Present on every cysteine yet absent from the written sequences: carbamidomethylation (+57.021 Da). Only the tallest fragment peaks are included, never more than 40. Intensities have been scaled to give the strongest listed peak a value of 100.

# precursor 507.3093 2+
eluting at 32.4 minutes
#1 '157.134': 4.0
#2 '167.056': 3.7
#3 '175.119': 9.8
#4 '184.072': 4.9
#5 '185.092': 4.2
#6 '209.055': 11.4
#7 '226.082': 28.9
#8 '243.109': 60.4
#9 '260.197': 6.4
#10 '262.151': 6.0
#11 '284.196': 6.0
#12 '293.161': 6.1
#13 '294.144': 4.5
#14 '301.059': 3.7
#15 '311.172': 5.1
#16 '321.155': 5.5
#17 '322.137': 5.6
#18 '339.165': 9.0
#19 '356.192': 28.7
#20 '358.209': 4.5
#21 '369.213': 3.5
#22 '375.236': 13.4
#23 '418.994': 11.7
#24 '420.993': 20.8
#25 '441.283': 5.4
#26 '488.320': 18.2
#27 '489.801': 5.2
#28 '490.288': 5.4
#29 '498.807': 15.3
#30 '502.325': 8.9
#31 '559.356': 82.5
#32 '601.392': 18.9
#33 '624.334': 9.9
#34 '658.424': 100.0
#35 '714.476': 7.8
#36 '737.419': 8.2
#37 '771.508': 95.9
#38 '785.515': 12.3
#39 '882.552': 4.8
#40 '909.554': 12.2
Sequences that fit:
* NQLVALLSR, probability 0.99
Formula: C44H80N14O13; Bonds covered: 7 of 8; Order not fixed by the main ion series: N1-Q2
Peaks accounted for: 658.424 (y6), 771.508 (y7), 559.356 (y5), 243.109 (b2), 226.082 (b2-17), 356.192 (b3), 488.320 (y4), 375.236 (y3), 175.119 (y1), 339.165 (b3-17), 262.151 (y2), 284.196 (int(LVA)), 441.283 (y8-18(2+)), 358.209 (y3-17)
Likely also present: QTALVELLK (2+), giving 260.197 (y2), 502.325 (y4), 601.392 (y5), 714.476 (y6), 785.515 (y7)

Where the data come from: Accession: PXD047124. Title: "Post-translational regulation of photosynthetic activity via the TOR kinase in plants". Organism: Nicotiana benthamiana. Conditions of this sample: material: leaf; treatment: biotin labelling; extract: streptavidin enrichment of biotinylated proteins. Digest: trypsin. The measurements used Q Exactive as the mass spectrometer and HCD for fragmentation.